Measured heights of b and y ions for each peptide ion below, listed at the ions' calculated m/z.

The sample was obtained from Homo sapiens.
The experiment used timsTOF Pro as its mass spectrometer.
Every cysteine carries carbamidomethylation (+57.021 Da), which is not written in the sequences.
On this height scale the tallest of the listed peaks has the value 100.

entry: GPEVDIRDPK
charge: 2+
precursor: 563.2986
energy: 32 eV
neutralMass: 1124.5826
MZ: [244.1656, 284.1241, 383.1925, 498.2195, 611.3035, 628.3777, 743.4046, 767.4046, 842.4730, 882.4316, 971.5156]
RelativeIntensity: [37, 71, 44, 30, 50, 100, 85, 55, 48, 94, 42]
label: ["y2", "b3", "b4", "b5", "b6", "y5", "y6", "b7", "y7", "b8", "y8"]

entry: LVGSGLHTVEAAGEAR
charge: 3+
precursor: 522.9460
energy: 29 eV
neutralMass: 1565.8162
MZ: [246.1561, 270.1812, 375.1987, 432.2201, 452.2302, 503.2572, 520.7596, 574.2944, 577.3016, 605.8124, 649.3284, 664.3777, 677.8391, 703.3369, 727.3734, 765.4254, 802.4053, 903.4531, 1040.5120]
RelativeIntensity: [14, 12, 19, 6, 2, 18, 47, 38, 23, 18, 22, 8, 100, 34, 29, 9, 40, 28, 18]
label: ["y2", "b3", "y3", "y4", "y9^2", "y5", "y10^2", "y6", "y11^2", "y12^2", "y13^2", "b7", "y14^2", "y7", "y15^2", "b8", "y8", "y9", "y10"]

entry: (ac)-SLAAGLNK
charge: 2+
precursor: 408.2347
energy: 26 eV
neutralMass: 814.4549
MZ: [243.1339, 261.1557, 374.2398, 442.2296, 555.3137, 573.3355, 686.4196]
RelativeIntensity: [7, 4, 5, 4, 4, 100, 8]
label: ["b2", "y2", "y3", "b5", "b6", "y6", "y7"]

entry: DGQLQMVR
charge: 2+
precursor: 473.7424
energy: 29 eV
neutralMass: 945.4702
MZ: [274.1874, 301.1143, 405.2278, 533.2864, 646.3705, 774.4291, 831.4506]
RelativeIntensity: [37, 46, 42, 37, 100, 32, 18]
label: ["y2", "b3", "y3", "y4", "y5", "y6", "y7"]

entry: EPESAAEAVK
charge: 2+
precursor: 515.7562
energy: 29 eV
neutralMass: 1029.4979
MZ: [317.2183, 443.1772, 446.2609, 517.2980, 588.3351, 675.3672, 804.4098]
RelativeIntensity: [53, 43, 39, 44, 48, 48, 100]
label: ["y3", "b4", "y4", "y5", "y6", "y7", "y8"]

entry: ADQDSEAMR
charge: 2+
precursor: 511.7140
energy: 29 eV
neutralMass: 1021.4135
MZ: [506.2391, 593.2712, 708.2981, 836.3567, 951.3836]
RelativeIntensity: [39, 73, 100, 41, 57]
label: ["y4", "y5", "y6", "y7", "y8"]

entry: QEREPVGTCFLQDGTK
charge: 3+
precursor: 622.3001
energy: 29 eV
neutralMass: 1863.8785
MZ: [420.2089, 484.7289, 543.2521, 548.2675, 661.3516, 739.3734, 796.3948, 808.4199, 897.4424, 968.4506, 1057.4731, 1069.4983, 1126.5198]
RelativeIntensity: [65, 61, 25, 100, 31, 42, 22, 55, 29, 50, 57, 20, 27]
label: ["y4", "y8^2", "b4", "y5", "y6", "b6", "b7", "y7", "b8", "y8", "b9", "y9", "y10"]

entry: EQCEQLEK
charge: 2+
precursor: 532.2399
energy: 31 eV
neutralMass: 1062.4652
MZ: [276.1554, 389.2395, 418.1391, 517.2980, 547.1817, 646.3406, 675.2403, 788.3243, 806.3713]
RelativeIntensity: [45, 38, 33, 43, 26, 100, 24, 28, 93]
label: ["y2", "y3", "b3", "y4", "b4", "y5", "b5", "b6", "y6"]